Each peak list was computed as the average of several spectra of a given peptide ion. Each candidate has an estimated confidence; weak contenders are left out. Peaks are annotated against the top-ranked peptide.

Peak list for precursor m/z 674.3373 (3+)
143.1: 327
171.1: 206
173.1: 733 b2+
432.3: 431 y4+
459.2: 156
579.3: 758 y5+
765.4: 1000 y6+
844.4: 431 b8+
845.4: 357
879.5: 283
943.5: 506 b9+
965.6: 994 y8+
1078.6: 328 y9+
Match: GDANDEKNVLSLWFDGLK (high)
Formula: C90H137N23O30; Monoisotopic mass: 2019.9902 Da; Explained intensity: 80%; Bonds covered: 7 of 17; Protein match: Fructokinase-2 (FRK2, Q6XZ78); Species: Zea mays; Order not fixed by the main ion series: G1-D2, A3-N8, S11-L12, D15-K18

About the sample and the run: The sample analysed here came from Zea mays. Fragmentation | HCD. Fragments were measured at unit resolution, so match them within 0.5 m/z.